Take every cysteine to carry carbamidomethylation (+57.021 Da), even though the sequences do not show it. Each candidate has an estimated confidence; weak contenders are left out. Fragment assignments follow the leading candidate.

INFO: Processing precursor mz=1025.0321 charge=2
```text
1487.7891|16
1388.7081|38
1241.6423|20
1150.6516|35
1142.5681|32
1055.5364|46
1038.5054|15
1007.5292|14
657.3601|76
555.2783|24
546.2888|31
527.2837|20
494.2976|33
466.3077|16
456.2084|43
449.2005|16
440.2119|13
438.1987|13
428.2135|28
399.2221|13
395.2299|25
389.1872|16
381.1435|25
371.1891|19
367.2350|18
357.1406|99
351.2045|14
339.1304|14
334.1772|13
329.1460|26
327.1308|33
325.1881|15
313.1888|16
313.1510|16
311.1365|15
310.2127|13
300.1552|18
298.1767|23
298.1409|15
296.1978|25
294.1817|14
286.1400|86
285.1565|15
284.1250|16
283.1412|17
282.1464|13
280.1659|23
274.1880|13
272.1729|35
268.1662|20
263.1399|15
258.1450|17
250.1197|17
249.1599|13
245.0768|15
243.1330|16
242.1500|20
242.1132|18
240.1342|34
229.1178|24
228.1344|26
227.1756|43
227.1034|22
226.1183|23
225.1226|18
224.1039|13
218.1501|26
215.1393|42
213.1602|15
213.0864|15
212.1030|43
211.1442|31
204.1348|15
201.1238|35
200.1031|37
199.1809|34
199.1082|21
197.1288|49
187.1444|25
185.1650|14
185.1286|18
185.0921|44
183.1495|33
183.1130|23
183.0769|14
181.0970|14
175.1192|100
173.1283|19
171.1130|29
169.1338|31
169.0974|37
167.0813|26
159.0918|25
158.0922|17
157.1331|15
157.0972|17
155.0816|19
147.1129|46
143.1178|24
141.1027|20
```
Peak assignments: 175.1192 (y1), 546.2888 (y4), 1055.5364 (y9), 1142.5681 (y10), 1241.6423 (y11), 1388.7081 (y12), 229.1178 (b2), 286.1400 (b3), 399.2221 (b4), 158.0922 (y1-NH3), 1038.5054 (y9-NH3), 201.1238 (a2), 258.1450 (a3)
Leading candidate: IDGLYVFVSPPSLDELER (0.99)
Molecular formula: C94H145N21O30; Intensity explained: 19%; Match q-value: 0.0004; Protein: adenylate kinase (CHLRE_12g519950v5, A0A2K3D425); Location: 421-438; Species: Chlamydomonas reinhardtii; Observed mass: 2048.050 Da; Order not fixed by the main ion series: I1-D2, Y5-V6, P10-D14, E15-E17

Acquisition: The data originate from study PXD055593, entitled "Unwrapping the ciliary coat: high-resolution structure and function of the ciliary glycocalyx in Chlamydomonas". The sample material stems from Chlamydomonas reinhardtii. The sample was digested using trypsin. Mass spectrometer Q Exactive HF, fragmentation HCD.